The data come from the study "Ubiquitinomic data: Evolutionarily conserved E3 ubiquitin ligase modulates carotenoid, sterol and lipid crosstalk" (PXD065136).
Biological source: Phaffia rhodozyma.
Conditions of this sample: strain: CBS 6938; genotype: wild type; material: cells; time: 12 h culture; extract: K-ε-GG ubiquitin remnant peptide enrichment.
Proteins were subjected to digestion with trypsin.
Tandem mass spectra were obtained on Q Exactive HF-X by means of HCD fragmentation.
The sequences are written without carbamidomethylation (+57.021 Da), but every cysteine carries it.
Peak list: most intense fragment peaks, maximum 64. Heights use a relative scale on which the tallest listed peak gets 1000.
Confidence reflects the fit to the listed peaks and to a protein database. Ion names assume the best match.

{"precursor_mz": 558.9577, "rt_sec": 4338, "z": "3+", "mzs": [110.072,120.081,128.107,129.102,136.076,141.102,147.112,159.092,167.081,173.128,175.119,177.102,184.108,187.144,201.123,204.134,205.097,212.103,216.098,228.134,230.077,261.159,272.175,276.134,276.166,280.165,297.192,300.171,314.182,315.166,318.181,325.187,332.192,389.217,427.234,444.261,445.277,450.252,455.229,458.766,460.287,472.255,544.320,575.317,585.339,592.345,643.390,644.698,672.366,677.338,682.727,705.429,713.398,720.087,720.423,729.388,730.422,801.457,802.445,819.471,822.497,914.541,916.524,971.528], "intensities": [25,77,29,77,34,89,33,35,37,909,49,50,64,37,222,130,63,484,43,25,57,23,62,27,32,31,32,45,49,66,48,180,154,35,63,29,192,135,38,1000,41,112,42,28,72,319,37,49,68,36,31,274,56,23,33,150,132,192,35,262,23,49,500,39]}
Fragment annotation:
y1 +R	175.119
y2 +T	276.166
y4 +AI	460.287
y5 +D	575.317
y6 +P	672.366
y7 +G	729.388
y8 +K(+114.04)	971.528
b2 +IW	300.171
a2	272.175
Imm-F	120.081
Imm-W	159.092
Peptide candidates: {"IWEFQK(+114.04)GPDAITR": 0.90}
Formula: C76H115N21O22
Precursor mass error: -0.8 ppm
Backbone bonds with an ion: 8 of 12
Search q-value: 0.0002
Source protein: protein-tyrosine-phosphatase (A0A0F7SQY7)
Taxon: Phaffia rhodozyma
Order not fixed by the main ion series: I1-W2, E3-Q5, A10-I11
Likely also present: GFIASVQQLR/2 at m/z 559.82, with b2 205.097, b3 318.181, b4 389.217, y4 544.320, y5 643.390, y6 730.422, y7 801.457, y8 914.541